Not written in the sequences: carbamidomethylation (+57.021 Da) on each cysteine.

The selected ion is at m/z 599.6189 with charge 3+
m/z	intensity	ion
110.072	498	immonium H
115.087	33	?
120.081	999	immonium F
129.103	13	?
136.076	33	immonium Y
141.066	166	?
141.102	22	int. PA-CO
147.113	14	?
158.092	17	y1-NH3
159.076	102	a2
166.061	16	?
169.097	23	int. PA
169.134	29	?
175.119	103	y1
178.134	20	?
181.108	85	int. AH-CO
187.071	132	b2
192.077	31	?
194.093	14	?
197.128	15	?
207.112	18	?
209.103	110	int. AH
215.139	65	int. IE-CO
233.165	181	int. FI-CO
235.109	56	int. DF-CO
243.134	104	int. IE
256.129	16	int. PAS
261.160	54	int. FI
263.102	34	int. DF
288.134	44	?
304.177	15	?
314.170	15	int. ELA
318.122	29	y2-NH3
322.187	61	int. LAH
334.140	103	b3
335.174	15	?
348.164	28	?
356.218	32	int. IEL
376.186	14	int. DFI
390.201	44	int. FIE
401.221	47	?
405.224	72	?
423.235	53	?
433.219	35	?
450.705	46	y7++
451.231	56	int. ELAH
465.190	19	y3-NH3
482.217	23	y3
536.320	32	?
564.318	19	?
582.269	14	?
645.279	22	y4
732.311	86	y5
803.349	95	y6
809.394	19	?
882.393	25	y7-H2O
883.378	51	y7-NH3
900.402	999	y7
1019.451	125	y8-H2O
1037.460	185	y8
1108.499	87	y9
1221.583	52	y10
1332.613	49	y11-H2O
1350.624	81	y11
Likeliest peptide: ADFIELAHPASYFCR (confidence 99%)
Formula: C82H117N21O23S
Bond coverage: 12 of 14
Residues whose order the peaks leave open: A1-D2, F13-C14

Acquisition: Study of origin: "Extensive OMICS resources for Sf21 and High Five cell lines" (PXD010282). Species listed for the study: Spodoptera frugiperda and Trichoplusia ni. Recorded for this sample: strain: Sf21; material: cells; extract: tryptic peptides, high pH reversed-phase prefractionated; method: MaxQuant Andromeda peak list, HCD FTMS. The digesting enzyme was trypsin. Peaks come from MaxQuant's processed lists, in which most multiply charged fragments are given as 1+.